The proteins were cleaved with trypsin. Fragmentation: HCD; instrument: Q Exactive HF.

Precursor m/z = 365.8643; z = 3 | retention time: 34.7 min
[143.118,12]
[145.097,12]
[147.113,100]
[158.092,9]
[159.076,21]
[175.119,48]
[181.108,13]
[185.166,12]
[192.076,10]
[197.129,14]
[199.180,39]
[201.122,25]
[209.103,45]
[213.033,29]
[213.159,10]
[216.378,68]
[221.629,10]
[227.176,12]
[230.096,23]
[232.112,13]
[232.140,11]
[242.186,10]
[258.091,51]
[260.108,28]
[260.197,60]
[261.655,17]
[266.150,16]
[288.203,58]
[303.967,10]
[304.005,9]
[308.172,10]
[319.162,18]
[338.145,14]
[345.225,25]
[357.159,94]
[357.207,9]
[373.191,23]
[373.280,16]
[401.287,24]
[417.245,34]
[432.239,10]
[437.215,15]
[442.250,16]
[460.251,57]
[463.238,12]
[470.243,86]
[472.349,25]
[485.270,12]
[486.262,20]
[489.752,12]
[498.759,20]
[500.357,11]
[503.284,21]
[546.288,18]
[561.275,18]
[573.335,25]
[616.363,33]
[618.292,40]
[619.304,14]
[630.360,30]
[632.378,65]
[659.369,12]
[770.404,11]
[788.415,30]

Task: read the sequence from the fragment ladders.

For precursor m/z 365.8643 and charge 3+: neutral mass 1094.571 Da.

Start at 19.018 (water plus a proton) and follow the y series from the C-terminus:
y1 175.119: +156.101 = R
y2 288.203: +113.084 = L/I
y3 417.245: +129.042 = E
y4 546.288: +129.043 = E
y5 659.369: +113.081 = L/I
y6 788.415: +129.046 = possibly E
Remaining mass between the last y ion and MH+: 307.16 = an open gap

b-ion series, N-terminus onward, starting at 1.007 (a proton):
b(n) 308.172: +307.165 = an open gap
b(n) 437.215: +129.043 = possibly E

Result: [307.165][129.043]LEELR, incomplete where a mass is shown. I and L are not distinguished.

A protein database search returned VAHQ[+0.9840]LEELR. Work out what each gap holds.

- VAH: calculated 307.164, observed 307.165
- Q[+0.9840]: calculated 129.043, observed 129.043
The whole peptide comes to 1094.572 Da, against 1094.571 measured.

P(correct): 0.99
Explained peaks: y2 (288.203), y1 (175.119), y3 (417.245), y6 (788.415), y8++ (498.759), y4 (546.288), b4 (437.215), y5 (659.369), y8-H2O++ (489.752), a2 (143.118), y7++ (463.238), y6-H2O (770.404), b3 (308.172), y1-NH3 (158.092)